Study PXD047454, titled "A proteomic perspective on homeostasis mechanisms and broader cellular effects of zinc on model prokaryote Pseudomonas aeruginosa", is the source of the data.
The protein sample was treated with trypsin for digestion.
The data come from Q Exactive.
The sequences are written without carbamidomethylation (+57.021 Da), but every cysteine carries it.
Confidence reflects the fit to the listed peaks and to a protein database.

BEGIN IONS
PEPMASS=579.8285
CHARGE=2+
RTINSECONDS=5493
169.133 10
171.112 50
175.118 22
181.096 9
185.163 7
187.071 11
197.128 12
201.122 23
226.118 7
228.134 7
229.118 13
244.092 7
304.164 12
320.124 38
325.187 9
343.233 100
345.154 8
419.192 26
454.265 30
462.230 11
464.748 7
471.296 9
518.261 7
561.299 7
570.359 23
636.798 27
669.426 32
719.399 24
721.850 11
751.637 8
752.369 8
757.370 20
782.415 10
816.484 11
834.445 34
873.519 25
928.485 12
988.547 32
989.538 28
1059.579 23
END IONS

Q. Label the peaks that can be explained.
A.
y3+	343.23
y4+	471.30
y5+	570.36
y6+	669.43
y8+	873.52
y9+	988.55
y10+	1059.58
b2+	171.11
y4-NH3+	454.27
int PV-CO	169.13
int AD	187.07
int PV	197.13
int QP	226.12
int VQ	228.13
int ADG	244.09
int GFV	304.16
int DGF	320.12
int VQP	325.19
int DGFV	419.19

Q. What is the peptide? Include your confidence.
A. VADGFVVQPVK - 99%